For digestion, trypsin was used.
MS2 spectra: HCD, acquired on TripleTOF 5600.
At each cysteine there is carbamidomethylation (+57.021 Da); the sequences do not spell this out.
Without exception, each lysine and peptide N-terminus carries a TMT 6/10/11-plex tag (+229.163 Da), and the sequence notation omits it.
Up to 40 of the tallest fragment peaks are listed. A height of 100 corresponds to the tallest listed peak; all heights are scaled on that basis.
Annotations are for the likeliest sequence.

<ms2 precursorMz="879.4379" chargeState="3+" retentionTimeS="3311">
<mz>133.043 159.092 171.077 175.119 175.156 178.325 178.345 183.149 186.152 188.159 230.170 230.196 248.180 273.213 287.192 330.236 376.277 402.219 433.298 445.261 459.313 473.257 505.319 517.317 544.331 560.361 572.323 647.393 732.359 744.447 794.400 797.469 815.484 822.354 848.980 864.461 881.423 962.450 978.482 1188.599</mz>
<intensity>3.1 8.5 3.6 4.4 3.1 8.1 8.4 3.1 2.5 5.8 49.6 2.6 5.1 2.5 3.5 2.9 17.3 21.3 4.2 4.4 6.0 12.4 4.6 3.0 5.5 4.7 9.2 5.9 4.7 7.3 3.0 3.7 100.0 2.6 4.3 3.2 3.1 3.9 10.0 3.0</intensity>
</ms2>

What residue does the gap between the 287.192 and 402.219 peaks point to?
Measured gap 115.027 versus residue mass 115.027: a match to aspartate (D).

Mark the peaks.
376.28,y1
505.32,y2
794.40,y4
881.42,y5
978.48,y6
1188.60,y8
287.19,b1
402.22,b2
473.26,b3
572.32,b4
732.36,b5
962.45,b7
445.26,a3
544.33,a4
133.04,imm C(cam)
159.09,imm W
230.17,tag ion

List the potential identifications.
GDAVCTESGWRPLPSCEEK, probability 99%

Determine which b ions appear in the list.
b1, b2, b3, b4, b5 and b7.

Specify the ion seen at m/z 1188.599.
mz=1188.599; ion=y8; description=the last 8 residues (PLPSCEEK), charge 1+